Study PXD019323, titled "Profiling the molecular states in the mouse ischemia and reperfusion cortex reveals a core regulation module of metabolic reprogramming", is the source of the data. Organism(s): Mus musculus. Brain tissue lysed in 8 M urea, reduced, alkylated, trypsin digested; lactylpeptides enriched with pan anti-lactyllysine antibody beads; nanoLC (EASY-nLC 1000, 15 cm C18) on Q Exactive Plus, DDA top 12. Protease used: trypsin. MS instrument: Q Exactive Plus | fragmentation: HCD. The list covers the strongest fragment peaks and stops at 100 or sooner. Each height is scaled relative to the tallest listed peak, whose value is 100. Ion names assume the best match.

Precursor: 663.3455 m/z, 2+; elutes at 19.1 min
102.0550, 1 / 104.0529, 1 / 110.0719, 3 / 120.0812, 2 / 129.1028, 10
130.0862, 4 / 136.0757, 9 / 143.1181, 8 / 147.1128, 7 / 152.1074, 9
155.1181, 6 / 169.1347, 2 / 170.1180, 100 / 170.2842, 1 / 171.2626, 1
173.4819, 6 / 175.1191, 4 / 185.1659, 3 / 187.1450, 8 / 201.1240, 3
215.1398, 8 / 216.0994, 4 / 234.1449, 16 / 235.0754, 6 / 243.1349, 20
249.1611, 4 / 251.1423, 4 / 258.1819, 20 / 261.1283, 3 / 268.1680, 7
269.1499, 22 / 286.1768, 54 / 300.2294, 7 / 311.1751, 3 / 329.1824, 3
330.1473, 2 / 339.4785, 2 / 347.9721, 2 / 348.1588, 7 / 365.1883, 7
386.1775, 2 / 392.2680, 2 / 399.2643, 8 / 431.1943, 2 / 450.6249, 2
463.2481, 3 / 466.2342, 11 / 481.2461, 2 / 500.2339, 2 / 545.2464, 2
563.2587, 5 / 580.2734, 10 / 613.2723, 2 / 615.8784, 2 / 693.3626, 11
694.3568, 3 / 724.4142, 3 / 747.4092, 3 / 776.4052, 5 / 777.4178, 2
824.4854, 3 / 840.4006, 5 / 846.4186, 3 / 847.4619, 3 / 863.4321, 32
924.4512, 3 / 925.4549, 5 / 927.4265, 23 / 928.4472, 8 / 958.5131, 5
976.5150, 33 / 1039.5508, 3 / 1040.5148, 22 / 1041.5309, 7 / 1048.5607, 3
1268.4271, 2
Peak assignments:
imm. M	104.05
y(1)-H2O+	129.10
y(1)-NH3+	130.09
y(1)+	147.11
y(2)+	234.14
a(2)+	258.18
b(2)-H2O+	268.17
b(2)-NH3+	269.15
b(2)+	286.18
internal INT	329.18
y(3)-NH3+	348.16
y(3)+	365.19
b(3)+	399.26
y(4)+	466.23
y(5)-NH3+	563.26
y(5)+	580.27
y(6)+	693.36
y(7)+	840.40
y(8)-CH4SO+	863.43
y(8)+	927.43
y(9)-CH4SO+	976.52
y(9)+	1040.51
Peptide candidates:
* AK(+86.04)LSM(+15.99)INTMSK	good
Modified residues: hydroxyisobutyrylation on K2 and oxidation on M5 | Protein: Endophilin-A1 (Sh3gl2, Q62420) | Location: 66-76 | Species: Mus musculus | Order taken from the database: A1-K2